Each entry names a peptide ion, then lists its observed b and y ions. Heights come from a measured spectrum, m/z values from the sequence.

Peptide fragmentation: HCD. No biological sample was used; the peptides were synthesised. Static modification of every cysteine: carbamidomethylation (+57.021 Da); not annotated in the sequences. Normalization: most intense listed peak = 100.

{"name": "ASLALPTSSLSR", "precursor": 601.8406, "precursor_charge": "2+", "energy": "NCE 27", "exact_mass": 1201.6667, "ions": {"159.076": [1, "b2"], "175.119": [1, "y1"], "262.151": [1, "y2"], "272.160": [10, "b3"], "343.198": [26, "b4"], "374.203": [6, "y7(2+)"], "375.235": [1, "y3"], "430.745": [4, "y8(2+)"], "456.282": [13, "b5"], "462.267": [1, "y4"], "522.806": [1, "y10(2+)"], "549.299": [1, "y5"], "553.334": [1, "b6"], "566.322": [1, "y11(2+)"], "650.347": [2, "y6"], "654.382": [1, "b7"], "741.414": [1, "b8"], "747.400": [100, "y7"], "860.484": [15, "y8"], "931.521": [9, "y9"], "1044.605": [1, "y10"]}}

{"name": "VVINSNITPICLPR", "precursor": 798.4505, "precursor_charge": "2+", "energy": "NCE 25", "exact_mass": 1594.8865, "ions": {"175.119": [1, "y1"], "199.144": [35, "b2"], "272.172": [19, "y2"], "312.228": [8, "b3"], "385.256": [6, "y3"], "426.271": [8, "b4"], "513.303": [7, "b5"], "542.303": [5, "y9(2+)"], "545.286": [10, "y4"], "627.346": [12, "b6"], "642.840": [3, "y11(2+)"], "699.382": [12, "y12(2+)"], "740.430": [16, "b7"], "755.423": [95, "y6"], "841.478": [7, "b8"], "856.471": [100, "y7"], "969.555": [30, "y8"], "1051.615": [2, "b10"], "1083.598": [25, "y9"], "1170.630": [29, "y10"], "1284.673": [33, "y11"], "1397.757": [12, "y12"]}}

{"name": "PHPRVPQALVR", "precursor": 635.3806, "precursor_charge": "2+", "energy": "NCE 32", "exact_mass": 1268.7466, "ions": {"175.119": [66, "y1"], "235.119": [79, "b2"], "442.248": [11, "b8(2+)"], "498.791": [9, "b9(2+)"], "518.325": [100, "y9(2+)"], "586.854": [9, "y10(2+)"], "683.420": [23, "y6"], "782.488": [13, "y7"], "883.490": [11, "b8"], "996.574": [13, "b9"], "1095.642": [26, "b10"]}}

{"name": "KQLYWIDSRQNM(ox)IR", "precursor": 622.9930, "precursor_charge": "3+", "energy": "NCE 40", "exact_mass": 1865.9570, "ions": {"175.119": [100, "y1"], "257.161": [26, "b2"], "288.203": [26, "y2"], "370.245": [13, "b3"], "435.238": [3, "y3"], "460.740": [73, "y7(2+)"], "518.254": [3, "y8(2+)"], "533.308": [5, "b4"], "549.281": [5, "y4"], "574.796": [5, "y9(2+)"], "667.835": [6, "y10(2+)"], "677.340": [7, "y5"], "719.388": [4, "b5"], "749.367": [16, "y11(2+)"], "805.909": [17, "y12(2+)"], "869.938": [6, "y13(2+)"], "1035.500": [5, "y8"], "1148.584": [5, "y9"]}}

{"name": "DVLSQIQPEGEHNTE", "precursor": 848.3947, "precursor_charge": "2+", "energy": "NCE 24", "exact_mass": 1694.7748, "ions": {"148.060": [1, "y1"], "215.103": [23, "b2"], "249.108": [1, "y2"], "328.187": [25, "b3"], "363.151": [1, "y3"], "415.219": [11, "b4"], "500.210": [5, "y4"], "543.277": [17, "b5"], "629.253": [1, "y5"], "641.289": [3, "y11(2+)"], "656.361": [30, "b6"], "667.323": [1, "b12(2+)"], "684.805": [9, "y12(2+)"], "686.274": [9, "y6"], "724.344": [1, "b13(2+)"], "741.347": [14, "y13(2+)"], "774.868": [2, "b14(2+)"], "784.420": [14, "b7"], "815.317": [2, "y7"], "912.369": [100, "y8"], "1010.515": [1, "b9"], "1040.428": [19, "y9"], "1153.512": [16, "y10"], "1281.571": [4, "y11"], "1368.603": [7, "y12"]}}

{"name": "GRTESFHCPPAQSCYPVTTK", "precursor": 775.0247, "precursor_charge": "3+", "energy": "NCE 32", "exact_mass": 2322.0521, "ions": {"147.113": [29, "y1"], "248.160": [19, "y2"], "349.208": [35, "y3"], "408.193": [38, "b7(2+)"], "488.209": [28, "b8(2+)"], "536.735": [16, "b9(2+)"], "545.329": [43, "y5"], "620.780": [22, "b11(2+)"], "674.832": [100, "y12(2+)"], "678.321": [70, "b6"], "684.809": [15, "b12(2+)"], "808.341": [18, "b14(2+)"], "815.379": [72, "b7"], "868.423": [18, "y7"], "955.455": [25, "y8"], "975.410": [60, "b8"], "1251.604": [29, "y11"], "1348.657": [48, "y12"]}}

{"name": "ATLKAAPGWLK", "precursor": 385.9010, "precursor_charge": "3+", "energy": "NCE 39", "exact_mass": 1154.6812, "ions": {"147.113": [90, "y1"], "173.092": [37, "b2"], "260.197": [89, "y2"], "286.176": [3, "b3"], "300.679": [21, "y5(2+)"], "414.271": [27, "b4"], "435.763": [3, "y8(2+)"], "446.276": [29, "y3"], "485.308": [58, "b5"], "503.298": [65, "y4"], "556.345": [18, "b6"], "600.350": [100, "y5"], "671.388": [17, "y6"], "742.425": [19, "y7"], "870.520": [6, "y8"]}}

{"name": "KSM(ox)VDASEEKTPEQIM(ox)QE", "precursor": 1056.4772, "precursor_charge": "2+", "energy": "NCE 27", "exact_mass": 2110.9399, "ions": {"276.119": [11, "y2"], "423.154": [52, "y3"], "462.238": [16, "b4"], "536.238": [19, "y4"], "577.265": [39, "b5"], "648.302": [17, "b6"], "689.314": [23, "y11(2+)"], "845.404": [22, "b15(2+)"], "864.377": [14, "b8"], "890.392": [100, "y7"], "918.921": [57, "b16(2+)"], "982.951": [49, "b17(2+)"], "991.440": [27, "y8"], "993.419": [19, "b9"], "1119.535": [12, "y9"], "1121.514": [21, "b10"], "1222.562": [35, "b11"]}}